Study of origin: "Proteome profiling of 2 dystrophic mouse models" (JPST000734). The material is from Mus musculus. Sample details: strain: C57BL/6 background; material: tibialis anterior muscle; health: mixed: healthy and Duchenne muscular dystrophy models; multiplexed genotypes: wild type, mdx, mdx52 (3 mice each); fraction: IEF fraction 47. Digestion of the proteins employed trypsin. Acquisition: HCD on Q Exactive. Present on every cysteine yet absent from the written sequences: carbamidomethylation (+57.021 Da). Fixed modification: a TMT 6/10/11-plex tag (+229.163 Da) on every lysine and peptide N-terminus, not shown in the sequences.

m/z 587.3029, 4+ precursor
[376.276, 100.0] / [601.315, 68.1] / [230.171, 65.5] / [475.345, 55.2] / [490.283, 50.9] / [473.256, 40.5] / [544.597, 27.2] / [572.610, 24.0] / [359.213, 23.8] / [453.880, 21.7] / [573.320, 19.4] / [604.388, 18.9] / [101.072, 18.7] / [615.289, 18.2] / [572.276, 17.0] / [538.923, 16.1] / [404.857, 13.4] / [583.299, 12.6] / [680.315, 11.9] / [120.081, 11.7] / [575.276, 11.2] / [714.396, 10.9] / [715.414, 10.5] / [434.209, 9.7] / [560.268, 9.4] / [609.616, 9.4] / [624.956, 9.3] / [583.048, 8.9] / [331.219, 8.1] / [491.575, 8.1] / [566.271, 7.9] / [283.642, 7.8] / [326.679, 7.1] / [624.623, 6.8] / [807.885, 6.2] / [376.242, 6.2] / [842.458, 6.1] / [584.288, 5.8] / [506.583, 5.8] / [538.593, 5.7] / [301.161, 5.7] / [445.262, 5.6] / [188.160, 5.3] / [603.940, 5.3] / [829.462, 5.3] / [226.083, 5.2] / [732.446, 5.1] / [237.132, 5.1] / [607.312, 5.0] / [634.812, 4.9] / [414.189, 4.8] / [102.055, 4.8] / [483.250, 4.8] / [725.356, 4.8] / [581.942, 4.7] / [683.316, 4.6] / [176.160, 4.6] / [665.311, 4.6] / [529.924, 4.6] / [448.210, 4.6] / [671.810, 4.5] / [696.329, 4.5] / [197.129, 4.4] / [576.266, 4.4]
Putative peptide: no reliable match